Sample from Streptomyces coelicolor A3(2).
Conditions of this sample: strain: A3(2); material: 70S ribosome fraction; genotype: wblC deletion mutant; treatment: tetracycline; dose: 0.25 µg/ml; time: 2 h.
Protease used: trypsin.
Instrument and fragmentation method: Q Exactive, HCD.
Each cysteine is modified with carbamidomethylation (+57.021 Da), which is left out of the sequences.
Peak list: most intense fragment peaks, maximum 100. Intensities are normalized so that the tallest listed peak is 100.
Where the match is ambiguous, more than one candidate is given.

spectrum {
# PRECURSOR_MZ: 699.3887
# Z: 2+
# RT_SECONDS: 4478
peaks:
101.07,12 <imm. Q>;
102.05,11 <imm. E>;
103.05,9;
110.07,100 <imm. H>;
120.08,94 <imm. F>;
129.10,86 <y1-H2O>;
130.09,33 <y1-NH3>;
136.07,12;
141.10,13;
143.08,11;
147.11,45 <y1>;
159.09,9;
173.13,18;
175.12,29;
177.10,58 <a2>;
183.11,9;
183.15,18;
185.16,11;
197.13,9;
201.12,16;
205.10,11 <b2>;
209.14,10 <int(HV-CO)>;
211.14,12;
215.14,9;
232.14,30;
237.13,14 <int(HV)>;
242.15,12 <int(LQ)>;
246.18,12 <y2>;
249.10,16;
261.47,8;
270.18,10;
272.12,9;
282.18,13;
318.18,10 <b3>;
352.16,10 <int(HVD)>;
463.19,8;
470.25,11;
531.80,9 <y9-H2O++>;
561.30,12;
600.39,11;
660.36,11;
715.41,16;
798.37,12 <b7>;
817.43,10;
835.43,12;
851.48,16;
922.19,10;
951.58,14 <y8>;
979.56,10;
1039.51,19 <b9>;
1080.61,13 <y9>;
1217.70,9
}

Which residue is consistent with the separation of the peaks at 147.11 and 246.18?
Gap of 99.07 observed, consistent with residue mass 99.07 for valine (V).

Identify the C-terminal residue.
K, lysine.

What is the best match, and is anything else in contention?
GFLEHVDLQLVK (very high, 99%)

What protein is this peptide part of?
Large ribosomal subunit protein bL25 (rplY, Q9K3T9), residues 84 to 95.

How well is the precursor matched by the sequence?
Calc. m/z 699.3930, error -6.2 ppm.